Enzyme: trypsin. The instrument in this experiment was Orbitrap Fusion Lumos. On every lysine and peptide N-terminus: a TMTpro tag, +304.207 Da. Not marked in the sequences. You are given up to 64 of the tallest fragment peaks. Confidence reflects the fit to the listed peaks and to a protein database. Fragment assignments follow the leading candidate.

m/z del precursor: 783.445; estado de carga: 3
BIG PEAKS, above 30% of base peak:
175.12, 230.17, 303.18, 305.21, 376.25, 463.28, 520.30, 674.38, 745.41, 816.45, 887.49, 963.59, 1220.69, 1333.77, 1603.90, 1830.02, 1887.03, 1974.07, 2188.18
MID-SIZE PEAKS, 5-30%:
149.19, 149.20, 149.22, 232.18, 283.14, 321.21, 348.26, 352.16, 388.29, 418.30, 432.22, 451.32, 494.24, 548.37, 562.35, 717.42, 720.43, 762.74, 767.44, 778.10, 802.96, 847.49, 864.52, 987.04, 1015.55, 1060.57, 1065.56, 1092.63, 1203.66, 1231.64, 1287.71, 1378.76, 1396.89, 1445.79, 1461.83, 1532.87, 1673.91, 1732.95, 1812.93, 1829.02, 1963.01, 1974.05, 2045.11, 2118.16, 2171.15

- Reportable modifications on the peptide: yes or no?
  Modifications to report: none.

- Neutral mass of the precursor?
  With 1.00728 as the proton mass, (m/z − 1.00728) × 3 = 2347.313 Da.

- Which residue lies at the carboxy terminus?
  It is arginine (R).

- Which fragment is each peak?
  y1 (175.12), y2 (303.18), y3 (432.22), y4 (864.52), y5 (963.59), y6 (1092.63), y7 (1220.69), y8 (1333.77), y9 (1461.83), y10 (1532.87), y11 (1603.90), y14 (1829.02), y16++ (987.04), b1 (376.25), b2 (463.28), b3 (520.30), b5 (674.38), b6 (745.41), b7 (816.45), b8 (887.49), b9 (1015.55), y4-NH3 (847.49), y7-NH3 (1203.66), a1 (348.26), a6 (717.42), int(GPGA) (283.14), int(KE) (562.35), whole tag (305.21)

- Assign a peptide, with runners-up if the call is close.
  ASGPGAAAQIQEVKEQR - 99%

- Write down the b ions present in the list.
  b1, b2, b3, b5, b6, b7, b8 and b9.

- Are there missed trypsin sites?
  The missed-cleavage count is 1, with no cut after K14.

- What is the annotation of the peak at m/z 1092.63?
  What appears at m/z 1092.63 is y6, namely the last 6 residues (EVKEQR), charge 1+.

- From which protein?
  Band 3 anion transport protein (Slc4a1, P04919), residues 762 to 778.